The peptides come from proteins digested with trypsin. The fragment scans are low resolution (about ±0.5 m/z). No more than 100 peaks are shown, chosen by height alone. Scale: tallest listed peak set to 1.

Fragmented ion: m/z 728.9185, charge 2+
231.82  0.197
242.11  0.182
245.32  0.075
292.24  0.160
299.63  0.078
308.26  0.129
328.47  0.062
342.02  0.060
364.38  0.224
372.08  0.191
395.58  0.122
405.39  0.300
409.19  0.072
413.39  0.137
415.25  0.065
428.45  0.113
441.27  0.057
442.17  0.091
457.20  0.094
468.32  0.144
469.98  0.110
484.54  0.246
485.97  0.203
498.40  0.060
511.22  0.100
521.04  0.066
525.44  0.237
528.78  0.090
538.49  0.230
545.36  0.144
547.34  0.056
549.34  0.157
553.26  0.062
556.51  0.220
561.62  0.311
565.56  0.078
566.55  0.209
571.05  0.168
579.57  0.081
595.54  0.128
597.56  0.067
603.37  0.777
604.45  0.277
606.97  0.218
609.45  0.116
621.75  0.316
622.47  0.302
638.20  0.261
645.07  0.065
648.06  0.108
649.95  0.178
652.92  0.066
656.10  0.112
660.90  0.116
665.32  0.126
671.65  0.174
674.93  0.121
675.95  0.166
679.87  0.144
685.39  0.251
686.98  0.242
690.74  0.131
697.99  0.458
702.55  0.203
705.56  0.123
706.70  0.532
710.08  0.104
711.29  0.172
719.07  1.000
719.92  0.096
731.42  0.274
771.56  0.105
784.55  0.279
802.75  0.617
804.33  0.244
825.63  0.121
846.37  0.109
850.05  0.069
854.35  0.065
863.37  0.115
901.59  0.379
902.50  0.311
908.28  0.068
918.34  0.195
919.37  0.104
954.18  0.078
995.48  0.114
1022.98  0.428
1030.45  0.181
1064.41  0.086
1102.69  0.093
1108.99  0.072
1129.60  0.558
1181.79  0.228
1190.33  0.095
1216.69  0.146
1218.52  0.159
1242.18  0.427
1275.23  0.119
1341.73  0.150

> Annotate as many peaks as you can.
405.39 = y3 +EEK, 603.37 = y5 +PT, 731.42 = y6 +K, 802.75 = y7 +A, 901.59 = y8 +V, 1129.60 = y10 +VE, 565.56 = y10++, 621.75 = y11++ +I, 556.51 = b5, 1181.79 = b11, 784.55 = y7-H2O, 538.49 = b5-H2O, 604.45 = y5 iso1

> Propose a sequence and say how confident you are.
TLIVEVAKPTEEK
Posterior probability: 0.99

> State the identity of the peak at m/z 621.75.
At m/z 621.75 the ion is y11++, which denotes the last 11 residues (IVEVAKPTEEK), charge 2+.

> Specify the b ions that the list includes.
b5 and b11.

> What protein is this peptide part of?
RRM domain-containing protein (M408DRAFT_326132, A0A0C2X5K4), residues 98 to 110.